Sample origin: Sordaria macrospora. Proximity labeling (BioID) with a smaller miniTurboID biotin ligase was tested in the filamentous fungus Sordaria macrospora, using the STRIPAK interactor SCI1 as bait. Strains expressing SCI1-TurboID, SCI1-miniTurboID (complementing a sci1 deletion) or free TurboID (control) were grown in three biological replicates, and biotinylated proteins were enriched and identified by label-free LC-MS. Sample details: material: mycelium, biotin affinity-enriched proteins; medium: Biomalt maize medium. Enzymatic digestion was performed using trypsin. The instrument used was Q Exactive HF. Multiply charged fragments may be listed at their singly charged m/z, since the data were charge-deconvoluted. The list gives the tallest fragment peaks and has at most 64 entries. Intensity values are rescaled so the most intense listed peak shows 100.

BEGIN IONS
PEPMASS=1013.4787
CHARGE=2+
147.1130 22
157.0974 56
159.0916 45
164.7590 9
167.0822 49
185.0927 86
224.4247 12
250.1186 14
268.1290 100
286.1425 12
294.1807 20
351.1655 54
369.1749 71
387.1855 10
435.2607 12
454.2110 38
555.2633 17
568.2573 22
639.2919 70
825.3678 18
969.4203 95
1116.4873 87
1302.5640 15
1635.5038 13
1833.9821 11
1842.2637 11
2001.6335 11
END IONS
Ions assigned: y1+ at 147.1130; y2+ at 294.1807; y3+ at 454.2110; y4+ at 568.2573; y5+ at 639.2919; y6+ at 825.3678; y8+ at 969.4203; y9+ at 1116.4873; y10+ at 1302.5640; b4+ at 435.2607; internal-PS-CO at 157.0974; internal-PS-H2O at 167.0822; internal-PS at 185.0927; internal-PSTT at 387.1855; W immonium at 159.0916
Best hit: [Gln->pyro-Glu]-QLIPSTTWFGSWANC[Carbamidomethyl]FK (confidence 99%)
PTMs: cyclisation to pyroglutamate on the N-terminus and carbamidomethylation on C15; Elemental formula: C96H132N22O25S; Explained intensity: 66%; Backbone bonds with an ion: 10 of 16; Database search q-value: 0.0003